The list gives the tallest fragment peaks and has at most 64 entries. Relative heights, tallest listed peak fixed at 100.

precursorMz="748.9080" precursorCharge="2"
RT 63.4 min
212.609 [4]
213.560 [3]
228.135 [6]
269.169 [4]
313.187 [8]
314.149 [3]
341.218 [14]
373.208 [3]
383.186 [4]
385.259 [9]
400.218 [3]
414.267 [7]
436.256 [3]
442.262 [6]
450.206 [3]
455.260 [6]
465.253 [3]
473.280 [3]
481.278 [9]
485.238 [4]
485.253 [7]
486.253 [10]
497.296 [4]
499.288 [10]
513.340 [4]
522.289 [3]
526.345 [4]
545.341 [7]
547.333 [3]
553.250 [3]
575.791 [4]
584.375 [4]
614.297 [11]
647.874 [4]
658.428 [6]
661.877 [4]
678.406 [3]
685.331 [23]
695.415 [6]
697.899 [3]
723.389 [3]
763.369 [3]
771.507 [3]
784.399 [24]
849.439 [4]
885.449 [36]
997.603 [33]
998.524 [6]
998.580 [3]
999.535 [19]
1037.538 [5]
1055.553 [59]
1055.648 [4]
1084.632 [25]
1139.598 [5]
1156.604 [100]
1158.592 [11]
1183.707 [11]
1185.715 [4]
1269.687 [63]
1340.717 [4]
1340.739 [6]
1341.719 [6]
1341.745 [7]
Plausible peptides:
- [+57.0215]-VALTGLTVAEYFR | 85%
Modifications: carbamidomethylation on the N-terminus; Precursor error: -1.4 ppm; From protein: ATP synthase F(1) complex subunit beta, mitochondrial (ATP5F1B, P06576); Measured neutral mass: 1495.801 Da
Fragment annotation:
212.609 [4] <unassigned>
213.560 [3] <unassigned>
228.135 [6] <b2>
269.169 [4] <unassigned>
313.187 [8] <unassigned>
314.149 [3] <unassigned>
341.218 [14] <b3>
373.208 [3] <TGLT internal>
383.186 [4] <unassigned>
385.259 [9] <unassigned>
400.218 [3] <unassigned>
414.267 [7] <unassigned>
436.256 [3] <unassigned>
442.262 [6] <b4>
450.206 [3] <unassigned>
455.260 [6] <unassigned>
465.253 [3] <unassigned>
473.280 [3] <unassigned>
481.278 [9] <b5-18>
485.238 [4] <unassigned>
485.253 [7] <y3>
486.253 [10] <unassigned>
497.296 [4] <unassigned>
499.288 [10] <b5>
513.340 [4] <unassigned>
522.289 [3] <unassigned>
526.345 [4] <unassigned>
545.341 [7] <unassigned>
547.333 [3] <unassigned>
553.250 [3] <unassigned>
575.791 [4] <unassigned>
584.375 [4] <unassigned>
614.297 [11] <y4>
647.874 [4] <unassigned>
658.428 [6] <unassigned>
661.877 [4] <unassigned>
678.406 [3] <unassigned>
685.331 [23] <y5>
695.415 [6] <b7-18>
697.899 [3] <unassigned>
723.389 [3] <unassigned>
763.369 [3] <unassigned>
771.507 [3] <unassigned>
784.399 [24] <y6>
849.439 [4] <unassigned>
885.449 [36] <y7>
997.603 [33] <unassigned>
998.524 [6] <y8>
998.580 [3] <unassigned>
999.535 [19] <unassigned>
1037.538 [5] <y9-18>
1055.553 [59] <y9>
1055.648 [4] <unassigned>
1084.632 [25] <unassigned>
1139.598 [5] <unassigned>
1156.604 [100] <y10>
1158.592 [11] <unassigned>
1183.707 [11] <unassigned>
1185.715 [4] <unassigned>
1269.687 [63] <y11>
1340.717 [4] <y12>
1340.739 [6] <unassigned>
1341.719 [6] <y12+i>
1341.745 [7] <unassigned>

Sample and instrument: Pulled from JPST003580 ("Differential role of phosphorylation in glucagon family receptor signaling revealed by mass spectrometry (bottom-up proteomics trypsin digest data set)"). The specimen is from Homo sapiens. The sample: strain: FreeStyle 293-F; material: cells; treatment: glucagon (1-29); dose: 1 µM; time: 10 min. The enzyme used for digestion was trypsin.